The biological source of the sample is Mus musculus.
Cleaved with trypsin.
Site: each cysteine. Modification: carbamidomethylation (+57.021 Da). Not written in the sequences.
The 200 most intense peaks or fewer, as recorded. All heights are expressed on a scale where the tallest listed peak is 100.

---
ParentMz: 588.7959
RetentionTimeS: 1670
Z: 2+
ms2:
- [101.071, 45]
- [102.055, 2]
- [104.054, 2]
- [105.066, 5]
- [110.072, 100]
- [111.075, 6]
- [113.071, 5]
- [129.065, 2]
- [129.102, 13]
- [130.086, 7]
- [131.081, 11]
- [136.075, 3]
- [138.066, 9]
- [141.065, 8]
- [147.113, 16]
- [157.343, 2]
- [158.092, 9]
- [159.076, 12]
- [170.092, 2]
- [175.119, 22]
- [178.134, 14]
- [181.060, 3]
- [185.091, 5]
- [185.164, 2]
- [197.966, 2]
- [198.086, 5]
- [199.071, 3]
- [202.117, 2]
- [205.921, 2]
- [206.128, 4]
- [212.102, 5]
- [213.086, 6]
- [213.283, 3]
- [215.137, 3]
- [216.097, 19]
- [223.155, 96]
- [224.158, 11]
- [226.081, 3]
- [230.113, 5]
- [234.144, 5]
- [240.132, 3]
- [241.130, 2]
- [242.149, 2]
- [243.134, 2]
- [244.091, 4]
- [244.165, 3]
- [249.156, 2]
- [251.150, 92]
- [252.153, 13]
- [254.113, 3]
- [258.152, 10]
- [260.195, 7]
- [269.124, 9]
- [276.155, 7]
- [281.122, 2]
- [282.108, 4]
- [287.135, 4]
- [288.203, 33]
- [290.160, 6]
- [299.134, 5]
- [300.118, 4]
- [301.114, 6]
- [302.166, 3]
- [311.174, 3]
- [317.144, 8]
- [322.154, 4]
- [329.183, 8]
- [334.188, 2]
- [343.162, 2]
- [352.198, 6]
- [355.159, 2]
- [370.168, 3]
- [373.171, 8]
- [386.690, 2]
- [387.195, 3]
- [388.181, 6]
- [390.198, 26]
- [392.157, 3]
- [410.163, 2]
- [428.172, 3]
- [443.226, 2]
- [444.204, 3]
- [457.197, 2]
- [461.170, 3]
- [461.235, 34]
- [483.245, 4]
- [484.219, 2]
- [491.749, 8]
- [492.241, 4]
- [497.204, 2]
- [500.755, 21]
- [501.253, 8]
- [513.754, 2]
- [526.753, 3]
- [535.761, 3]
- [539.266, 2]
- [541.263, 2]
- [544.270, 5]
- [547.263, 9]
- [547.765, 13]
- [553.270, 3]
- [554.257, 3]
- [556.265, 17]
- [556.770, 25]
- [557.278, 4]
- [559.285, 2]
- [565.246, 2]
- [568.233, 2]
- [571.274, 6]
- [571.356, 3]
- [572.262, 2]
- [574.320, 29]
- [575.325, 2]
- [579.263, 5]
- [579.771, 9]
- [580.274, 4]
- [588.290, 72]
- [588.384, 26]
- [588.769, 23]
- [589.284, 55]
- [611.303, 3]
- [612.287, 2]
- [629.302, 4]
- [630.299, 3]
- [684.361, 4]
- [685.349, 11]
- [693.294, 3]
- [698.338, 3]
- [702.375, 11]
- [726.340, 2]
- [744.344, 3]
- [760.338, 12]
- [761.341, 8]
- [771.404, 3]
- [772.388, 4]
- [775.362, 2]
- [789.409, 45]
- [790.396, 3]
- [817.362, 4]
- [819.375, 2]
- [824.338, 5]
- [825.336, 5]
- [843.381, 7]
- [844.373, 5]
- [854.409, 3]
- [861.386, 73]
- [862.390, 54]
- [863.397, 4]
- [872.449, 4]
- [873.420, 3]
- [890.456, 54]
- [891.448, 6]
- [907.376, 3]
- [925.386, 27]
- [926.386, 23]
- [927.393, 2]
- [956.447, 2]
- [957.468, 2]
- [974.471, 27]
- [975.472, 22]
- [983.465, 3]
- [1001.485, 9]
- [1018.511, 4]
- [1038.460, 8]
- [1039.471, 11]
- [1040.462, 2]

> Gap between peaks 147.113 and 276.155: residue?
With a residue mass of 129.043, glutamate (E) matches the gap of 129.042.

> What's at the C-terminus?
Lysine (K)

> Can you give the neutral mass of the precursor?
Computed: 1175.577 Da. Method: (m/z − 1.00728) × 2.

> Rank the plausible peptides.
  ASQTSQLANEK - secure

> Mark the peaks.
101.071 is Q immonium; 102.055 is E immonium; 129.102 is y1-H2O; 130.086 is y1-NH3; 131.081 is a2; 141.065 is b2-H2O; 147.113 is y1; 159.076 is b2; 269.124 is b3-H2O; 276.155 is y2; 287.135 is b3; 299.134 is int(SQT-H2O); 311.174 is int(SQL-H2O); 317.144 is int(SQT); 329.183 is int(SQL); 370.168 is b4-H2O; 373.171 is y3-NH3; 388.181 is b4; 390.198 is y3; 443.226 is y4-H2O; 444.204 is y4-NH3; 461.235 is y4; 500.755 is y9-H2O++; 501.253 is y9-H2O++ M+1; 544.270 is y10-H2O++; 574.320 is y5; 575.325 is y5 M+1; 684.361 is y6-H2O; 685.349 is y6-NH3; 702.375 is y6; 771.404 is y7-H2O; 772.388 is y7-NH3; 789.409 is y7; 872.449 is y8-H2O; 890.456 is y8; 1001.485 is y9-NH3; 1018.511 is y9
Probable second peptide in the scan: HLTMQNEM(ox)R, charge 2, m/z 588.27; its peaks: 175.119 is y1; 251.150 is b2; 322.154 is y2; 352.198 is b3; 693.294 is y5; 824.338 is y6; 925.386 is y7